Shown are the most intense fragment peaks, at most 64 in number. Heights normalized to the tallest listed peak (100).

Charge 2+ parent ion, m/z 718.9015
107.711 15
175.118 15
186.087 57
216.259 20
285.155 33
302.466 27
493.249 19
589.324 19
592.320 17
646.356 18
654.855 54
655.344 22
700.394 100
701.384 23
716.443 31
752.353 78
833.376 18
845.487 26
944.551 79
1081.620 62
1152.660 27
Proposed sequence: GQVAHVETRPSKK 0.99
Mods: none
Elemental formula: C61H105N21O19
Theoretical neutral mass: 1435.7896 Da
Precursor mass error: -0.8 ppm
Share of listed intensity explained: 46%
Bonds covered: 6 of 12
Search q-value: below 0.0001
Observed mass: 1435.788 Da
Order not fixed by the main ion series: G1-Q2, T8-K13
Fragment assignments:
107.711 15 ?
175.118 15 ?
186.087 57 b2
216.259 20 ?
285.155 33 b3
302.466 27 ?
493.249 19 b5
589.324 19 ?
592.320 17 b6
646.356 18 ?
654.855 54 ?
655.344 22 ?
700.394 100 ?
701.384 23 ?
716.443 31 y6
752.353 78 ?
833.376 18 ?
845.487 26 y7
944.551 79 y8
1081.620 62 y9
1152.660 27 y10

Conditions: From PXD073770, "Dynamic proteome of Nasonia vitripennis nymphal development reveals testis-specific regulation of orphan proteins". Sample source (organism): Nasonia vitripennis. Proteins were digested with trypsin. Analysis was carried out on Q Exactive HF.